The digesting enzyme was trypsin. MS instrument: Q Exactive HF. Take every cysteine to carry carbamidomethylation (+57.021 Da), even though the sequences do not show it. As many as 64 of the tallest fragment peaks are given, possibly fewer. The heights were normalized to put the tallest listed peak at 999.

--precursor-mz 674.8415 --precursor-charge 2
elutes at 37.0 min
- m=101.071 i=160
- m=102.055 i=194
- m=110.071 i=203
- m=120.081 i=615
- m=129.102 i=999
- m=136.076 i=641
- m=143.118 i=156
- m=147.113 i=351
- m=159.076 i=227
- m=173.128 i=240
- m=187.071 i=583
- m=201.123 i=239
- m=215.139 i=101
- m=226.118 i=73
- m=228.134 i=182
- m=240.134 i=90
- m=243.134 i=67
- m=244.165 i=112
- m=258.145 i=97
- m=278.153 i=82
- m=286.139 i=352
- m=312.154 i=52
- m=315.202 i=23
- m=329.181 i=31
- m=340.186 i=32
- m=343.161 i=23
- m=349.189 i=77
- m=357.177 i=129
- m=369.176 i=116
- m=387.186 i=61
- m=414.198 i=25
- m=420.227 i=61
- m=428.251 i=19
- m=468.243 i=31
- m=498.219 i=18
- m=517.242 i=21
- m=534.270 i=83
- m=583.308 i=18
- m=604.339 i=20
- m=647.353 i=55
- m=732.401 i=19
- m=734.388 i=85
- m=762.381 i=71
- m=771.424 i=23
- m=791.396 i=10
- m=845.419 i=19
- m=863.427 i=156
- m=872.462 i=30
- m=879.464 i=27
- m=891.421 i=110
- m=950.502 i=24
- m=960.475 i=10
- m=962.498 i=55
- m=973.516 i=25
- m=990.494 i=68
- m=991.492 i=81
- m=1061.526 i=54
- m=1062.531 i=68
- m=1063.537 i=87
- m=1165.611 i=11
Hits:
  GEVTVESINAAMK [high]
PTMs: none | Molecular formula: C56H97N15O21S | Theoretical neutral mass: 1347.6704 Da | Error: -1.5 ppm | Explained intensity: 49% | Observed mass: 1347.668 Da
Assigned peaks:
- y1, 147.11
- y2, 278.15
- y3, 349.19
- y4, 420.23
- y5, 534.27
- y6, 647.35
- y7, 734.39
- y8, 863.43
- y9, 962.50
- y10, 1063.54
- b2, 187.07
- b3, 286.14
- b4, 387.19
- y1-H2O, 129.10
- y5-NH3, 517.24
- y8-H2O, 845.42
- b4-H2O, 369.18
- b5-H2O, 468.24
- a2, 159.08
- a3, 258.15
- immonium E, 102.06